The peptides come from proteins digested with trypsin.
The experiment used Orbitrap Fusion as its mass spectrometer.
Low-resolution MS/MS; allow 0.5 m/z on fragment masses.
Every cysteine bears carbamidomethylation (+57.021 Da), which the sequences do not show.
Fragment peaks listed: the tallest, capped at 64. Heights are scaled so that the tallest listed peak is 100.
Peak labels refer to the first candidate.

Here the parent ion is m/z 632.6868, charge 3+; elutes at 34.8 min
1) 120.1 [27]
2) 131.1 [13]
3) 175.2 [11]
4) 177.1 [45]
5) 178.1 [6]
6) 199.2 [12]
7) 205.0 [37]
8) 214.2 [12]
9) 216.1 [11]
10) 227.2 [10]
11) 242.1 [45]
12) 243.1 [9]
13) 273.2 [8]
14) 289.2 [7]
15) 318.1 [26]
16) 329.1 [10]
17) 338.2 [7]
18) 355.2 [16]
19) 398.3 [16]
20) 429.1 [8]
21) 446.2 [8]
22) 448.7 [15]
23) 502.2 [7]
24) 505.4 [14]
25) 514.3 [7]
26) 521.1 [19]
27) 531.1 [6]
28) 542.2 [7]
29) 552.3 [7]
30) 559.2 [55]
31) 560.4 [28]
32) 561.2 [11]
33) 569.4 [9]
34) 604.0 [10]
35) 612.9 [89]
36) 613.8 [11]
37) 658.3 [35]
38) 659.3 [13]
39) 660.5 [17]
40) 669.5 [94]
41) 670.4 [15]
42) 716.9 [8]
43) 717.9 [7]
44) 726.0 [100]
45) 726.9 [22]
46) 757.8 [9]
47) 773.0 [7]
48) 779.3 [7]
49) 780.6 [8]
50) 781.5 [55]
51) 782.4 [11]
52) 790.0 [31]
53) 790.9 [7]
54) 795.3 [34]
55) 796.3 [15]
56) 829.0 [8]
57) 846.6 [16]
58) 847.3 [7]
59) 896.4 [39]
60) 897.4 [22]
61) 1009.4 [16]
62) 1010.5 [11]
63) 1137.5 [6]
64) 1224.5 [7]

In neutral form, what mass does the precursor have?
From (m/z − 1.00728) × 3 we get 1895.039 Da.

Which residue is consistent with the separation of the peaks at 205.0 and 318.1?
It works out to 113.1, which fits leucine or isoleucine (L/I) (residue mass 113.1).

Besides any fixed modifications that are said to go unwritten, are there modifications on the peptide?
No reportable modification.

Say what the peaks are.
175.2 (y(1) +R), 289.2 (y(2) +N), 502.2 (y(4) +NV), 658.3 (y(6) +VG), 795.3 (y(7) +H), 398.3 (y(7)²⁺), 896.4 (y(8) +T), 448.7 (y(8)²⁺), 1009.4 (y(9) +L), 505.4 (y(9)²⁺), 1137.5 (y(10) +Q), 569.4 (y(10)²⁺), 1224.5 (y(11) +S), 612.9 (y(11)²⁺), 726.0 (y(13)²⁺ +LL), 790.0 (y(14)²⁺ +Q), 846.6 (y(15)²⁺ +L), 205.0 (b(2) +GF), 318.1 (b(3) +L), 446.2 (b(4) +Q), 716.9 (y(13)-H2O²⁺), 429.1 (b(4)-NH3), 177.1 (a(2)), 559.2 (y(5) or b(5)), 660.5 (b(12)-H2O²⁺ or y(12)-H2O²⁺), 669.5 (y(12)²⁺ or b(12)²⁺), 120.1 (F immonium), 659.3 (y(6) iso1), 796.3 (y(7) iso1), 897.4 (y(8) iso1), 1010.5 (y(9) iso1)

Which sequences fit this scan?
GFLQLLSQLTHVGNVNR
Certainty: 99%
Other possibilities: none

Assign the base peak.
m/z 726.0 corresponds to y(13)²⁺, i.e. the last 13 residues (LLSQLTHVGNVNR), charge 2+.

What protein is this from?
Probable glucosamine 6-phosphate N-acetyltransferase (Gnpnat, Q9VAI0, Drosophila melanogaster), residues 55 to 71 (not unique: other genes encoding it, 1).

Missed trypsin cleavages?
No, none.